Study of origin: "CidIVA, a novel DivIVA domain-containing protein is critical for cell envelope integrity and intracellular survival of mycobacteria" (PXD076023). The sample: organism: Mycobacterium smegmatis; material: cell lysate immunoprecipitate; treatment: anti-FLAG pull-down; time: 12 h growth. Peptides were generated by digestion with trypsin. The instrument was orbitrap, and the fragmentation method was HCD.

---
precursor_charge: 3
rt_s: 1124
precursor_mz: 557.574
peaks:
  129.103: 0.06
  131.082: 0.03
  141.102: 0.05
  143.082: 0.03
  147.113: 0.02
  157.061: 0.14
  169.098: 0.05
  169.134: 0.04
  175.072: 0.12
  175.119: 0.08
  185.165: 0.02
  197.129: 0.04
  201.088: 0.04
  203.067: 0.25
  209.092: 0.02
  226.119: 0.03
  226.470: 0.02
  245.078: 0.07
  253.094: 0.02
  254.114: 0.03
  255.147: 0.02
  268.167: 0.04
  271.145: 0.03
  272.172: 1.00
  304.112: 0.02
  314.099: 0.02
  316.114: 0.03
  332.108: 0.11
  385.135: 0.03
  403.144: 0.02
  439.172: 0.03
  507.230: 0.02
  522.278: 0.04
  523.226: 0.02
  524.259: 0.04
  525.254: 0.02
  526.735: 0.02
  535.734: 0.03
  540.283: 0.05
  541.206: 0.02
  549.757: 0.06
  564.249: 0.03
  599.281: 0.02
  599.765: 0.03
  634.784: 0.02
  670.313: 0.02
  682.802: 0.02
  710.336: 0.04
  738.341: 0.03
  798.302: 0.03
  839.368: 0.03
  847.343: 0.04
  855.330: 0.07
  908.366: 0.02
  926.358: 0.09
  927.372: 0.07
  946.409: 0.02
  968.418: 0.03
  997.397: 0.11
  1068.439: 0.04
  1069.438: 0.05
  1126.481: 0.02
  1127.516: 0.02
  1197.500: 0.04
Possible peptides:
* SDEAAAGTEEWHDPR - 99%
Mods: none; Formula: C69H99N21O28; Explained intensity: 57%; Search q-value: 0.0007; Observed mass: 1669.700 Da; Residues whose order the peaks leave open: S1-D2, G7-T8, H12-D13
Annotation: 175.119 -> y1; 272.172 -> y2; 524.259 -> y4; 710.336 -> y5; 839.368 -> y6; 968.418 -> y7; 1126.481 -> y9; 634.784 -> y11++; 670.313 -> y12++; 203.067 -> b2; 332.108 -> b3; 403.144 -> b4; 255.147 -> y2-NH3; 507.230 -> y4-NH3; 526.735 -> y8-NH3++; 314.099 -> b3-H2O; 385.135 -> b4-H2O; 175.072 -> a2; 304.112 -> a3; 143.082 -> AA internal; 201.088 -> EA internal; 245.078 -> DE internal; 253.094 -> HD internal; 316.114 -> DEA internal; 439.172 -> WHD internal